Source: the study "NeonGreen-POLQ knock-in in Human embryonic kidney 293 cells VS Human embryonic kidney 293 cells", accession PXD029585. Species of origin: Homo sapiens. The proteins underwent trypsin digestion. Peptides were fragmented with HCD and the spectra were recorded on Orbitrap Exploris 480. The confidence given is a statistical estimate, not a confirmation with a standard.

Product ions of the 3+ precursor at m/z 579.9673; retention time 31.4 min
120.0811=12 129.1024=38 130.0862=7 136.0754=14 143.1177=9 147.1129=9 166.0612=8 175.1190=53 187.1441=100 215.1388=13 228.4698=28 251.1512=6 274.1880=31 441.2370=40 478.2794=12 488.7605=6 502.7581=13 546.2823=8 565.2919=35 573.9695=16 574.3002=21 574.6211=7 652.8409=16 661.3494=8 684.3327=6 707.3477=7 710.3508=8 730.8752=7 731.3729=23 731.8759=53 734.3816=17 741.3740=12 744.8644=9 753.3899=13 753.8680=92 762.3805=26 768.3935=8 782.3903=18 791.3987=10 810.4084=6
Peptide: TISDSTSRRPSVFER [90%]
Chemical formula: C72H120N24O26; Calculated mass: 1736.8806 Da; Error: -0.3 ppm; Share of listed intensity explained: 47%; Bonds covered: 5 of 14; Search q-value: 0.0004; From protein: Zinc finger CCCH domain-containing protein 13 (ZC3H13, Q5T200); Position in protein: 15-29; Order not fixed by the main ion series: S3-D4, S5-R9, P10-E14
Peak annotations:
a2	187.1441
y13-NH3++	753.8680
y1	175.1190
y13++	762.3805
b14++	782.3903
y6	734.3816
y11-NH3++	652.8409
b2	215.1388
b9++	502.7581
immonium F	120.0811
y14+++	546.2823
y11++	661.3494
y12-NH3++	710.3508
y14-NH3++	810.4084